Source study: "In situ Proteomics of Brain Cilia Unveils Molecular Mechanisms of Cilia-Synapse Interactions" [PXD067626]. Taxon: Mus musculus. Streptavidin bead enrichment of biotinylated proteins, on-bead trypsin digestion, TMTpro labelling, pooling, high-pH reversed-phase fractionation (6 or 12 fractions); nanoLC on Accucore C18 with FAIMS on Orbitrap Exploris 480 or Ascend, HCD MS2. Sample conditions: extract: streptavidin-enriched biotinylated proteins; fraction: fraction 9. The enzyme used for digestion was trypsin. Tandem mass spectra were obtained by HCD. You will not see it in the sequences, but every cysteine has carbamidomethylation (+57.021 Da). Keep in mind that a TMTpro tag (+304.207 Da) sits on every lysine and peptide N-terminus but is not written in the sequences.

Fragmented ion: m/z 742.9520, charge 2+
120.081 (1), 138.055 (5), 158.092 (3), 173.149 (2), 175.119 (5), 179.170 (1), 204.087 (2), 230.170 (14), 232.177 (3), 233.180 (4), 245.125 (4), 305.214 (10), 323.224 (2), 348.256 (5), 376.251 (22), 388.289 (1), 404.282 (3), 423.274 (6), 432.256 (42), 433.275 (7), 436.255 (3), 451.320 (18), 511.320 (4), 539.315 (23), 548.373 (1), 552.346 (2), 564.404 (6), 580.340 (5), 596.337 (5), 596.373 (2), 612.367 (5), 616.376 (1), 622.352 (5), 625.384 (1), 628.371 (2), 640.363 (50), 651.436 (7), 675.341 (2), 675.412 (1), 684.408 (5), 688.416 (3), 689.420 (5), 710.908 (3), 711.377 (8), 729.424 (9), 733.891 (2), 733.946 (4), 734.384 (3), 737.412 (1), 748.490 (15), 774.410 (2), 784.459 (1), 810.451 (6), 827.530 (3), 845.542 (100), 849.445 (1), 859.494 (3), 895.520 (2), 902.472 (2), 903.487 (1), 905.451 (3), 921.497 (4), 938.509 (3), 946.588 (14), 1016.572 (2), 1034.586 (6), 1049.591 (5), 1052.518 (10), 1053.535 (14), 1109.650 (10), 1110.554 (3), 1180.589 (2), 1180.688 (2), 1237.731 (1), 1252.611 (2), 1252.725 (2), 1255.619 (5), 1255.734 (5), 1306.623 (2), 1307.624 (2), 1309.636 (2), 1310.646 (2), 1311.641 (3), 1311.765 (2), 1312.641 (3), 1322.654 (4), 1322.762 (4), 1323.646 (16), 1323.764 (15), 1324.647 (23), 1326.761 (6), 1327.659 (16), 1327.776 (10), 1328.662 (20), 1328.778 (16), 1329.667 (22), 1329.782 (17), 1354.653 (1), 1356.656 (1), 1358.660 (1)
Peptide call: AYTPPSLK, probability 0.99
Mods: only the fixed ones
Formula: C57[13C]14H115N11[15N]4O18
Error: -0.1 ppm
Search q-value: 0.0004
Protein's organism: Mus musculus
Neutral mass: 1483.889 Da
Peptide ends: one end was not made by the enzyme
Annotated peaks: {"305.21": "whole tag", "348.26": "a1", "376.25": "b1", "423.27": "y5(2+)", "451.32": "y1", "511.32": "a2", "539.32": "b2", "564.40": "y2", "612.37": "a3", "622.35": "b3-H2O", "640.36": "b3", "651.44": "y3", "733.95": "parent-H2O(2+)", "737.41": "b4", "748.49": "y4", "827.53": "y5-H2O", "845.54": "y5", "903.49": "b6-H2O", "921.50": "b6", "946.59": "y6", "1016.57": "b7-H2O", "1034.59": "b7", "1109.65": "y7"}